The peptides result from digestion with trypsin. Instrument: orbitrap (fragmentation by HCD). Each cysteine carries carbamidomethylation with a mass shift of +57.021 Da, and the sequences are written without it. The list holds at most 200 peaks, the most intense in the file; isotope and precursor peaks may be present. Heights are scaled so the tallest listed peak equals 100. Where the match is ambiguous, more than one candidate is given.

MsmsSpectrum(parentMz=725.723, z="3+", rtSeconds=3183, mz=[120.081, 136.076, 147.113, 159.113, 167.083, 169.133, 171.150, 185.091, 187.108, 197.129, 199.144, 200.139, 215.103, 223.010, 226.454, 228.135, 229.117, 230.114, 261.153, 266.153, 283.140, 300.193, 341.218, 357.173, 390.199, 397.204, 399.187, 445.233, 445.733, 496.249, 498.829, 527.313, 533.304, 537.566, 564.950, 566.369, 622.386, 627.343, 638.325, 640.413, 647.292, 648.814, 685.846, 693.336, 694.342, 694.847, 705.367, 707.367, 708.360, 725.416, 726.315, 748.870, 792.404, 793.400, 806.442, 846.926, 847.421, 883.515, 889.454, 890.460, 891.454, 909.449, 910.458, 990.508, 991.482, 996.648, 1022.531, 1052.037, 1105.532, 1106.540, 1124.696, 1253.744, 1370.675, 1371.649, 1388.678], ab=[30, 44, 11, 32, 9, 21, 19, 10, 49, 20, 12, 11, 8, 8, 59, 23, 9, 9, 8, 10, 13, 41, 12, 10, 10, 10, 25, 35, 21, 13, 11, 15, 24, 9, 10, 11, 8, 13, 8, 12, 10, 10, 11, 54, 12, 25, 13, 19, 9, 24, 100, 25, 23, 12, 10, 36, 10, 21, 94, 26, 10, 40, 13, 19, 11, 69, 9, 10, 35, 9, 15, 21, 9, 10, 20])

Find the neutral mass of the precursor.
Applying (m/z − 1.00728) × 3 yields 2174.147 Da.

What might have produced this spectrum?
SVLLNIFPSVDTPVCATSVR, high

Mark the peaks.
120.08 is imm(F) | 159.11 is a2 | 167.08 is internal PS-H2O | 169.13 is internal PV-CO | 185.09 is internal PS | 187.11 is b2 | 197.13 is internal PV | 200.14 is internal LN-CO | 215.10 is internal VD | 228.14 is internal LN | 300.19 is b3 | 341.22 is internal LLN | 399.19 is internal PSVD | 445.23 is y8^2 | 445.73 is y8^2 iso1 | 533.30 is y5 | 685.85 is y13-H2O^2 | 693.34 is y6 | 694.34 is y6 iso1 | 694.85 is y13^2 | 792.40 is y7 | 793.40 is y7 iso1 | 889.45 is y8 | 890.46 is y8 iso1 | 990.51 is y9 | 1105.53 is y10 | 1106.54 is y10 iso1 | 1370.68 is y13-H2O | 1371.65 is y13-NH3 | 1388.68 is y13

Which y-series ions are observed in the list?
y5, y6, y7, y8, y9, y10 and y13.

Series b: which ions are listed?
b2 and b3.

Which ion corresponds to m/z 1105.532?
Identity of m/z 1105.532: y10 - the last 10 residues (DTPVCATSVR), charge 1+.

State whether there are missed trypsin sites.
Count: 0.